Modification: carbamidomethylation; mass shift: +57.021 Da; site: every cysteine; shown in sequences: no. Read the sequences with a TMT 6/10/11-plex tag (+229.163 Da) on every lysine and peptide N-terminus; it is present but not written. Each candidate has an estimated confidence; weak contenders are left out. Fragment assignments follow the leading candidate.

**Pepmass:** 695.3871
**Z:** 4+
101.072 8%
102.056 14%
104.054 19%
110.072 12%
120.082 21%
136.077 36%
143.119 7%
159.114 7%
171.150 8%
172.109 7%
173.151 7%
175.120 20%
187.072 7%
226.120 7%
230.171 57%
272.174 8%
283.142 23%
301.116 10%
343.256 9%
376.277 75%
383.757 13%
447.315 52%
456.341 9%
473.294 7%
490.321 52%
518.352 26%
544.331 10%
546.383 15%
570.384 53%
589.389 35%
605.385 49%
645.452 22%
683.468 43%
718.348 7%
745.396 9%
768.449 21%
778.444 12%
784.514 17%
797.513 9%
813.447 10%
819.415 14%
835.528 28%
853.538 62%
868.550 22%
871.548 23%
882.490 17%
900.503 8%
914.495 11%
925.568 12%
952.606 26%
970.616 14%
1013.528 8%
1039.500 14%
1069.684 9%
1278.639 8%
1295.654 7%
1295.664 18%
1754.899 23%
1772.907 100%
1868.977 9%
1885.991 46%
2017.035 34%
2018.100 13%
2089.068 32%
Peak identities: [(376.277, "y1"), (447.315, "y2"), (518.352, "y3"), (605.385, "y4"), (768.449, "y5"), (882.490, "y6"), (1013.528, "y7"), (1295.664, "y10"), (343.256, "b1"), (456.341, "b2"), (570.384, "b3"), (683.468, "b4"), (784.514, "b5"), (871.548, "b6"), (970.616, "b7"), (1069.684, "b8"), (1278.639, "y10-NH3"), (853.538, "b6-H2O"), (952.606, "b7-H2O"), (283.142, "internal-PGQ"), (101.072, "immonium Q"), (104.054, "immonium M"), (136.077, "immonium Y"), (230.171, "tag ion")]
Best match: IINITSVVGSVGNPGQMNYSAAK
Probability correct: 99%
Lower-ranked matches: none close
PTMs: only the fixed ones
Molecular formula: C116[13C]8H206N30[15N]2O37S
Precursor mass error: +1.5 ppm
Matched intensity: 49%
Bond coverage: 16 of 22
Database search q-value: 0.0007
Source protein: 3-oxoacyl-[acyl-carrier-protein] reductase (fabG, Q0K8M1)
Protein's organism: Cupriavidus necator
Neutral mass: 2777.519 Da
Order not fixed by the main ion series: G9-N13, P14-Q16

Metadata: Organism(s): Cupriavidus necator H16. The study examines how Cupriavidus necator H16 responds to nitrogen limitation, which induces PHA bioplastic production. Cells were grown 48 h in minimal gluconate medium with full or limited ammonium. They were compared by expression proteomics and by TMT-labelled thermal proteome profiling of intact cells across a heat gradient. Recorded for this sample: strain: H16; material: cells. For digestion, trypsin was used. Acquisition was done on Q Exactive. Note that fragments of known charge are reported as if singly charged.